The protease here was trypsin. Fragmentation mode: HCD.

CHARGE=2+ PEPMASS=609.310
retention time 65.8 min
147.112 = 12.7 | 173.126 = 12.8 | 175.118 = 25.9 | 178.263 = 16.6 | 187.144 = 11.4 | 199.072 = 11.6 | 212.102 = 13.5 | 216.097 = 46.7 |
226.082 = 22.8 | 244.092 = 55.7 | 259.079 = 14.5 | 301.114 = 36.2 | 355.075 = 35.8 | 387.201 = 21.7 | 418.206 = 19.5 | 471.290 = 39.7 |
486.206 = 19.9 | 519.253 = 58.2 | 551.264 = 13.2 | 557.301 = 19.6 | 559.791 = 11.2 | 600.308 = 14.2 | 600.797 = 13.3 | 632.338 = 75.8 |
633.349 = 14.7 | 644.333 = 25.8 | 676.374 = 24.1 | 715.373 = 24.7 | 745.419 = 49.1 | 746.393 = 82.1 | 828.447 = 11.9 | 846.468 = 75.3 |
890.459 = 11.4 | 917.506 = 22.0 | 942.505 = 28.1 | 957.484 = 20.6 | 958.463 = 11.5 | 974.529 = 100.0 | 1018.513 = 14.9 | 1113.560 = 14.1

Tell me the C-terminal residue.
R, that is, arginine.

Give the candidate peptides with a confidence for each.
NEGATLITGGER
Chance of being right: 99%

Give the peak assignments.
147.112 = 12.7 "?" | 173.126 = 12.8 "?" | 175.118 = 25.9 "y1" | 178.263 = 16.6 "?" | 187.144 = 11.4 "?" | 199.072 = 11.6 "?" | 212.102 = 13.5 "?" | 216.097 = 46.7 "a2" |
226.082 = 22.8 "b2-H2O" | 244.092 = 55.7 "b2" | 259.079 = 14.5 "?" | 301.114 = 36.2 "b3" | 355.075 = 35.8 "?" | 387.201 = 21.7 "?" | 418.206 = 19.5 "y4" | 471.290 = 39.7 "?" |
486.206 = 19.9 "?" | 519.253 = 58.2 "y5" | 551.264 = 13.2 "?" | 557.301 = 19.6 "?" | 559.791 = 11.2 "?" | 600.308 = 14.2 "parent-H2O²⁺" | 600.797 = 13.3 "parent-NH3²⁺" | 632.338 = 75.8 "y6" |
633.349 = 14.7 "?" | 644.333 = 25.8 "?" | 676.374 = 24.1 "?" | 715.373 = 24.7 "?" | 745.419 = 49.1 "y7" | 746.393 = 82.1 "?" | 828.447 = 11.9 "?" | 846.468 = 75.3 "y8" |
890.459 = 11.4 "?" | 917.506 = 22.0 "y9" | 942.505 = 28.1 "?" | 957.484 = 20.6 "?" | 958.463 = 11.5 "?" | 974.529 = 100.0 "y10" | 1018.513 = 14.9 "?" | 1113.560 = 14.1 "?"

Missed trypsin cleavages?
No site was missed.